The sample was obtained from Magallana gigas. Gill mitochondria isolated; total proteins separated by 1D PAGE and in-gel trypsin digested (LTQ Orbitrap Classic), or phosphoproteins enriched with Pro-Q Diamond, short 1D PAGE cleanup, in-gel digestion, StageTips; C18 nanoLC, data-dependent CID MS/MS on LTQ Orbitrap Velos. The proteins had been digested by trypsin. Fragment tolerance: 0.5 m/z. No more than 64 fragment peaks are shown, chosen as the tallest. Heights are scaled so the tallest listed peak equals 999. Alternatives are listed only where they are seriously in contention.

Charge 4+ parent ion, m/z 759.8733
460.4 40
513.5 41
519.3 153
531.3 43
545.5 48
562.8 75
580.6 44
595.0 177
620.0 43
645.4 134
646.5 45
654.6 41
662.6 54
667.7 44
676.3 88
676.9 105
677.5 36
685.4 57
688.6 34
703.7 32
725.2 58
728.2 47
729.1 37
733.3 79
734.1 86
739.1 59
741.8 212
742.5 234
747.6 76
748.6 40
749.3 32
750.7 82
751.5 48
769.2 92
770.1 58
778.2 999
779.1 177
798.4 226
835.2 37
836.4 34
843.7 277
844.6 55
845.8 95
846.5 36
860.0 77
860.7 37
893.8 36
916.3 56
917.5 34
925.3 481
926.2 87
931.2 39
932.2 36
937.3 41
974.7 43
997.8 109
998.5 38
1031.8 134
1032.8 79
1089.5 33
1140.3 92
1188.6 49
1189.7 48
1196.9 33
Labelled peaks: 460.4 = y4, 531.3 = y5 +A, 645.4 = y6 +N, 778.2 = y15^2, 519.3 = y15^3, 843.7 = y16^2 +M, 925.3 = y17^2 +Y, 974.7 = y18^2 +V, 1031.8 = y19^2 +N, 1089.5 = b9, 1188.6 = b10 +V, 595.0 = b10^2, 676.3 = b11^2 +Y, 741.8 = b12^2 +M, 1140.3 = b20^2, 798.4 = b21^3 +I, 646.5 = y6 13C
Peptide candidates: {"IDFVRNDDNVYMPTDKPSGNINATIAR": "99%"}
Chemical formula: C130H206N38O44S | Precursor mass error: -4.3 ppm | Share of listed intensity explained: 53% | Bonds covered: 9 of 26 | From protein: Uricase (A0A8W8KUW7) | Protein positions: 293-319 | Species: Magallana gigas | Neutral mass: 3035.464 Da | Stretches of unproven order: I1-D8, P13-N20, T24-R27